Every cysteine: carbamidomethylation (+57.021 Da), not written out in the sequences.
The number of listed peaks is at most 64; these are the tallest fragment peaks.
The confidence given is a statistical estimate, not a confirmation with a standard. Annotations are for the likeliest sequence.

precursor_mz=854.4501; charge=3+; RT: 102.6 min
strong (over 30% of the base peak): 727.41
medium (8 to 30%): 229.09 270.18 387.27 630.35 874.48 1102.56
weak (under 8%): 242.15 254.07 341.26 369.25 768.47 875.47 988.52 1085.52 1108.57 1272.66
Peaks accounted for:
* 727.41 = y7
* 270.18 = b3
* 387.27 = y3
* 1102.56 = y10
* 874.48 = y8
* 630.35 = y6
* 229.09 = internal NN
* 1085.52 = y10-NH3
* 1272.66 = y12
* 988.52 = y9
* 242.15 = internal LQ
* 369.25 = b4
* 768.47 = b8
* 341.26 = a4
Possible sequences:
1. LGVVQGTLQETYAVNNFPGADLVR [probable]
Modified residues: none
Elemental formula: C114H181N31O36
Error: -0.0 ppm
Intensity explained: 93%
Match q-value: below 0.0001
Precursor neutral mass: 2560.328 Da

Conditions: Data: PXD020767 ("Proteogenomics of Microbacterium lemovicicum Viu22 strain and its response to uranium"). Sample origin: Microbacterium sp. LEw-1055. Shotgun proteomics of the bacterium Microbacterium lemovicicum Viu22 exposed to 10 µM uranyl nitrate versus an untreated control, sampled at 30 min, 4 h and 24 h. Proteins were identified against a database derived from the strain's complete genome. Sample conditions: strain: Viu22. Proteins were cut into peptides with trypsin. Instrument for these spectra: Q Exactive HF.